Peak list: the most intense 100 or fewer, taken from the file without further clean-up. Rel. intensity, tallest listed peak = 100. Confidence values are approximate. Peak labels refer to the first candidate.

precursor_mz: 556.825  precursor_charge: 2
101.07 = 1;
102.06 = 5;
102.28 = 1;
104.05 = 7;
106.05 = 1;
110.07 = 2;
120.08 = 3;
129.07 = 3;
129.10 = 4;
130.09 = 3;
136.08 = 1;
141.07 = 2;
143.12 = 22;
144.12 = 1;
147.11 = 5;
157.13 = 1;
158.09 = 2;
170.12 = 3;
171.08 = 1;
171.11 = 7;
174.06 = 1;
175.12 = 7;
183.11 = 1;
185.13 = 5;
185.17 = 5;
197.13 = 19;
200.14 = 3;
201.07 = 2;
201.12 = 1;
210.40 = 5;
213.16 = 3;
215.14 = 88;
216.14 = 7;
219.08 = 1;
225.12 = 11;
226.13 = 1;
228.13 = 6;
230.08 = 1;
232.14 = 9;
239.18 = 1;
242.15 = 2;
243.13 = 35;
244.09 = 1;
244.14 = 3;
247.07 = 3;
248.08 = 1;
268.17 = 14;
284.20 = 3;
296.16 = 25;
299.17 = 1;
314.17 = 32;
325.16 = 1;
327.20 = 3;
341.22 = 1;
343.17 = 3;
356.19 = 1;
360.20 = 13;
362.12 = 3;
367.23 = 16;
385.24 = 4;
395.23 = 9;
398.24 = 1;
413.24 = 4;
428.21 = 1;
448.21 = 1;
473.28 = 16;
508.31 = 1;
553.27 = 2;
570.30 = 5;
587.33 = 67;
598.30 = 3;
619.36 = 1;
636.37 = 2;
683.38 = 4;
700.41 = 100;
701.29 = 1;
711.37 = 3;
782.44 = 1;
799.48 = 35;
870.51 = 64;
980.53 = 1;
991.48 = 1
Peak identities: 101.07 imm. Q, 102.06 a1, 143.12 internal AV-28, 144.12 internal AV-28 13C, 157.13 internal LA-28, 158.09 y1-17, 171.11 internal AV, 175.12 y1, 185.13 internal LA, 185.17 internal VI-28, 200.14 internal IN-28, 213.16 internal VI, 215.14 a2, 216.14 a2 13C, 225.12 b2-18, 226.13 b2-18 13C, 228.13 internal IN, 232.14 y2, 242.15 internal LQ, 243.13 b2, 244.14 b2 13C, 284.20 internal LAV, 296.16 b3-18, 299.17 internal LQG, 314.17 b3, 327.20 internal VIN, 341.22 internal INL, 343.17 y3-17, 356.19 internal NLQ, 360.20 y3, 385.24 a4, 395.23 b4-18, 398.24 internal AVIN, 413.24 b4, 473.28 y4, 508.31 b5-18, 570.30 y5-17, 587.33 y5, 683.38 y6-17, 700.41 y6, 782.44 y7-17, 799.48 y7, 870.51 y8
Leading candidate: ELAVINLQGR
Probability: 0.99
Formula: C48H85N15O15; Share of listed intensity explained: 83%; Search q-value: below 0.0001; Residues the ladder does not order: E1-L2

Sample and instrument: The material is from Bacillus subtilis subsp. subtilis str. 168. Sample conditions: strain: 168. Peptides were produced with trypsin as the protease. The instrument used was Q Exactive.